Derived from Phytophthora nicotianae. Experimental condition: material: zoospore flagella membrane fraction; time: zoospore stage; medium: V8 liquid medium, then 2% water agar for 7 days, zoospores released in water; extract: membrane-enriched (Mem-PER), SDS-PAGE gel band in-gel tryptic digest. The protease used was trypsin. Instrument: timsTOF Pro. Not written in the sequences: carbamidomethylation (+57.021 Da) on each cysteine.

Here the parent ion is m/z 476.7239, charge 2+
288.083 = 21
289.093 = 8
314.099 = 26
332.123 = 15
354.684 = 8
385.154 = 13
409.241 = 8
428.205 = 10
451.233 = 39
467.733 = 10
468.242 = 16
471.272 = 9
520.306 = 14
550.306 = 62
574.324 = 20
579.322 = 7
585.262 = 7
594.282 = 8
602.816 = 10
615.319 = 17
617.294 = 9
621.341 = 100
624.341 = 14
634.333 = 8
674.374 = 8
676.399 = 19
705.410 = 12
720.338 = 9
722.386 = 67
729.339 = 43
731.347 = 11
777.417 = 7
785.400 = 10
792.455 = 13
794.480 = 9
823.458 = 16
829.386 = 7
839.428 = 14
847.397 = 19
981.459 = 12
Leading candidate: DDTAVFER (near certain, 99%)
Mods: none | Formula: C40H61N11O16 | Monoisotopic mass: 951.4298 Da | Precursor mass error: +3.6 ppm | Share of listed intensity explained: 40% | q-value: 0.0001
Peak annotations:
314.099,b3-H2O+
451.233,y3+
550.306,y4+
621.341,y5+
722.386,y6+